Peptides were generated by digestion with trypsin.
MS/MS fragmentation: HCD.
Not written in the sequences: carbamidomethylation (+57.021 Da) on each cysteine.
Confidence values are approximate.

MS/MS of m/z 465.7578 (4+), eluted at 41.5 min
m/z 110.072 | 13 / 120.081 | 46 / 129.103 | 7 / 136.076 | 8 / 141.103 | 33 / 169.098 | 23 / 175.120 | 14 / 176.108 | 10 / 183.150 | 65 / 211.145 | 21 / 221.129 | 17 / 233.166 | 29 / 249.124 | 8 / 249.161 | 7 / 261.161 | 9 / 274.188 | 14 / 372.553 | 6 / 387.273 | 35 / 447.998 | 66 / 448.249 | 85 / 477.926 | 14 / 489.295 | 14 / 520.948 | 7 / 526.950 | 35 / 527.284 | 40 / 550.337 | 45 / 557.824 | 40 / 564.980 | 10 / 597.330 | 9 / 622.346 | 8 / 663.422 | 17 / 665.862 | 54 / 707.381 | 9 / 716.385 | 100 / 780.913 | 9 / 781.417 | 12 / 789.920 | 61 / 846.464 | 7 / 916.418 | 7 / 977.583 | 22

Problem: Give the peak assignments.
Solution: 110.072 (imm. H) | 120.081 (imm. F) | 136.076 (imm. Y) | 141.103 (a(2)) | 169.098 (b(2)) | 175.120 (y(1)) | 183.150 (internal PI-CO) | 211.145 (internal PI) | 221.129 (internal FT-CO) | 233.166 (internal IF-CO) | 249.124 (internal FT) | 261.161 (internal IF) | 274.188 (y(2)) | 387.273 (y(3)) | 447.998 (y(15)^4) | 448.249 (y(15)^4 iso1) | 477.926 (y(12)^3) | 489.295 (y(8)^2) | 526.950 (y(13)^3) | 527.284 (y(13)^3 iso1) | 550.337 (y(4)) | 557.824 (y(9)^2) | 622.346 (y(10)^2) | 663.422 (y(5)) | 665.862 (y(11)^2) | 707.381 (y(12)-H2O^2) | 716.385 (y(12)^2) | 780.913 (y(13)-H2O^2) | 781.417 (y(13)-H2O^2 iso1) | 789.920 (y(13)^2) | 846.464 (y(14)^2) | 977.583 (y(8))

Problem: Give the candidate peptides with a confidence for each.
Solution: APIFTSEHGEKLYLVR
ID confidence: firm, 99%
Not ruled out: none in contention